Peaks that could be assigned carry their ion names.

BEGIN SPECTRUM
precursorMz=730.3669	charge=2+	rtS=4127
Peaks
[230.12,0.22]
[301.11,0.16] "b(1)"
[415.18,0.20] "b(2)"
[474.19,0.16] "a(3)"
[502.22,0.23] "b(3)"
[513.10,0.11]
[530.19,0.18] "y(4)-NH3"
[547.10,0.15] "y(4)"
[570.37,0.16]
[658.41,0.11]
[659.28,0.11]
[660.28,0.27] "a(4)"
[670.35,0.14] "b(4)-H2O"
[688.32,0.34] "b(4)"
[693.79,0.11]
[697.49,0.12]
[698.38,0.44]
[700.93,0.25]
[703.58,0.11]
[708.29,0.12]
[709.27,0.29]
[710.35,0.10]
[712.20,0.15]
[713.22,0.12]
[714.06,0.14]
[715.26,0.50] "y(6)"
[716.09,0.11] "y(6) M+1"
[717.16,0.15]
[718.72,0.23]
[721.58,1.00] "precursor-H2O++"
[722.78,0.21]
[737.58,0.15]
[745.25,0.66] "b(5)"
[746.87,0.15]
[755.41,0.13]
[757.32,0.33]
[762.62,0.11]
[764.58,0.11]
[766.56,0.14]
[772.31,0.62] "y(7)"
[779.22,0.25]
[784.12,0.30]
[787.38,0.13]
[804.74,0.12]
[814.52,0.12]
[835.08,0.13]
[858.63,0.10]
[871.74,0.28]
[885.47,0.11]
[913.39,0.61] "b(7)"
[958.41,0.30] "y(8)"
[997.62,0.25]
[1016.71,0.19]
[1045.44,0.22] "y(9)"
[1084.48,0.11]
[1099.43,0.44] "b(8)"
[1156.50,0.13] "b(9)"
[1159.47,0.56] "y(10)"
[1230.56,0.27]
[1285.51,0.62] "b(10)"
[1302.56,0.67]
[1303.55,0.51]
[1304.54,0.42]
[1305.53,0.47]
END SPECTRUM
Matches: {"[TMT6plex]-ANSWGPAWGER": "near certain"}
Formula: C63[13C]4H95N18[15N]O18
Calculated mass: 1458.7207 Da
Precursor mass error: -1.0 ppm
Share of listed intensity explained: 46%
Backbone bonds with an ion: 9 of 10
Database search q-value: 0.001
Protein match: Tubulointerstitial nephritis antigen-like (TINAGL1, Q9GZM7)
Organism: Homo sapiens
Measured neutral mass: 1458.719 Da

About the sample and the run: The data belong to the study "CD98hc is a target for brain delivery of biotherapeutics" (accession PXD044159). Source species: Homo sapiens. The digestion used trypsin. The measurements used Orbitrap Fusion as the mass spectrometer and CID for fragmentation. The fragment scans are low resolution (about ±0.5 m/z).